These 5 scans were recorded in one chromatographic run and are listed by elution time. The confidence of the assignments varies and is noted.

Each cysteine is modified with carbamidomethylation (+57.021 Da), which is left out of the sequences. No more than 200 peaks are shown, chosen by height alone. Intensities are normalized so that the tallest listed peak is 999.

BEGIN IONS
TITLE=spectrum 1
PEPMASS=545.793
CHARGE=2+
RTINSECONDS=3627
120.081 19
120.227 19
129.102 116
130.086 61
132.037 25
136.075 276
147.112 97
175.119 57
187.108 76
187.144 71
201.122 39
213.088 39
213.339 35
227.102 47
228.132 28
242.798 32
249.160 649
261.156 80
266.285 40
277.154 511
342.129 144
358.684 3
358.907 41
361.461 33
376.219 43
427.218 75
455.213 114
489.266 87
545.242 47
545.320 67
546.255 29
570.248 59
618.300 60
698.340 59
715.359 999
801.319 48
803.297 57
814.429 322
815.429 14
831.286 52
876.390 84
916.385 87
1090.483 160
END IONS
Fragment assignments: 147.112 = y_1 +K | 261.156 = y_2 +N | 489.266 = y_4 +N[Deamidated]I | 715.359 = y_6 +PE | 814.429 = y_7 +V | 277.154 = b_2 +IY | 376.219 = b_3 +V | 129.102 = y_1-H2O | 130.086 = y_1-NH3 | 698.340 = y_6-NH3 | 249.160 = a_2 | 227.102 = internal PE | 228.132 = internal IN | 342.129 = internal PEN[Deamidated] | 455.213 = internal PEN[Deamidated]I | 136.075 = Y immonium | 815.429 = y_7+i
Sequence: IYVPEN[Deamidated]INK (95%)
PTMs: deamidation on N6 | Calculated monoisotopic mass: 1089.5706 Da | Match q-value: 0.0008

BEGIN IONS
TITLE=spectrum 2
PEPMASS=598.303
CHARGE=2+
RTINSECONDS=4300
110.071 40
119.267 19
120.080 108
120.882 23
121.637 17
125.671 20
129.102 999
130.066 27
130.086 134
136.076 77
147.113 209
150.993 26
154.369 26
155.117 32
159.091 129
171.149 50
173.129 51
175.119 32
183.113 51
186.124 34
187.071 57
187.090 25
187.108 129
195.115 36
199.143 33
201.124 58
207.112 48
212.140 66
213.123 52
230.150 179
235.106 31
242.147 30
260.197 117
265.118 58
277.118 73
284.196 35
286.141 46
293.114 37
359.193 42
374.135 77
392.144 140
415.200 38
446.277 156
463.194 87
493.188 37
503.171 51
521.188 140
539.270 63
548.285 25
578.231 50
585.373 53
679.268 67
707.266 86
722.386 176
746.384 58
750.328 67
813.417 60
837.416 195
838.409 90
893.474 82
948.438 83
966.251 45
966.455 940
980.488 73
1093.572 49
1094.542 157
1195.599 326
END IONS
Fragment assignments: 147.113 = y_1 +K | 260.197 = y_2 +L | 446.277 = y_3 +W | 722.386 = y_5 +FE | 837.416 = y_6 +D | 966.455 = y_7 +E | 230.150 = b_2 +SK[Methyl] | 359.193 = b_3 +E | 750.328 = b_6 +DFE | 129.102 = y_1-H2O | 130.086 = y_1-NH3 | 948.438 = y_7-H2O | 212.140 = b_2-H2O | 213.123 = b_2-NH3 | 1195.599 = precursor | 374.135 = internal EDF-H2O | 392.144 = internal EDF | 463.194 = internal FEW | 521.188 = internal EDFE | 120.080 = F immonium | 159.091 = W immonium
Sequence: SK[Methyl]EDFEWLK (85%)
PTMs: methylation on K2 | Calculated monoisotopic mass: 1194.5921 Da | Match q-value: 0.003

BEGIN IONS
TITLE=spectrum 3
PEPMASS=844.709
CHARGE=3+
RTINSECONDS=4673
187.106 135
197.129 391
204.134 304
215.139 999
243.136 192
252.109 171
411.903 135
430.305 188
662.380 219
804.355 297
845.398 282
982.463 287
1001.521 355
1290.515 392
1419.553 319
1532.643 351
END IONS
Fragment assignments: 204.134 = y_2 +GK | 804.355 = y_8 | 1290.515 = y_13 | 1419.553 = y_14 +E | 1532.643 = y_15 +L | 243.136 = b_2 +EI | 187.106 = y_2-NH3 | 982.463 = b_8-H2O | 215.139 = a_2 | 252.109 = internal HN
Sequence: EIETYHNLLEGGQEDFESSGAGK with a sodium ion in place of a proton (+21.982 Da); the site is not settled (40%)

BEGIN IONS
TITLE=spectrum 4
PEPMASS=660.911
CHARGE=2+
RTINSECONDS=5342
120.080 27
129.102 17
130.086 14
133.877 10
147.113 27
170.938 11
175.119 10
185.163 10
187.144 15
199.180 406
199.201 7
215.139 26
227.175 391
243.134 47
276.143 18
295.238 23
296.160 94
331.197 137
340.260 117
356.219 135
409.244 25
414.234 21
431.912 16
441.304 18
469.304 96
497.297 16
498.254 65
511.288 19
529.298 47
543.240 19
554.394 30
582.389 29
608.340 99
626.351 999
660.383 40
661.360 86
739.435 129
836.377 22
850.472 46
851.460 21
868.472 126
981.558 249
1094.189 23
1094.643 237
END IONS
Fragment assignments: -
Sequence: no peptide assigned

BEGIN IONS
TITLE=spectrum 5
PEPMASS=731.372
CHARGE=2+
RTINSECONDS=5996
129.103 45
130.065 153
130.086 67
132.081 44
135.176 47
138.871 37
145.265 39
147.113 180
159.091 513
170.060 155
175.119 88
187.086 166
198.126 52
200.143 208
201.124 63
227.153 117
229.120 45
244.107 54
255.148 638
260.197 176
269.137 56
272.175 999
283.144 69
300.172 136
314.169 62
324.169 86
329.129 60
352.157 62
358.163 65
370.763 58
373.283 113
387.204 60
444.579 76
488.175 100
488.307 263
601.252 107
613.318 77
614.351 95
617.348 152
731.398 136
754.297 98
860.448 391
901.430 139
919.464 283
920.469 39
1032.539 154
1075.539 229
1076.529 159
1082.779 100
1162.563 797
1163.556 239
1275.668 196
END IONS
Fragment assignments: -
Sequence: none found

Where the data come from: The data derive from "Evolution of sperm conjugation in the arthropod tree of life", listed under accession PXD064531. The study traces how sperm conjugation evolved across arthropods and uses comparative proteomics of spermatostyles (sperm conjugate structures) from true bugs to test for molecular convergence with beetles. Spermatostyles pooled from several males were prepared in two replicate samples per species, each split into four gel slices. Sample conditions: organism: Lepyronia quadrangularis; material: spermatostyles (pooled from several males); extract: SDS-PAGE gel slice, in-gel tryptic digest; fraction: gel slice 1. Proteins were cut into peptides with trypsin. The experiment used Orbitrap Fusion Lumos as its mass spectrometer.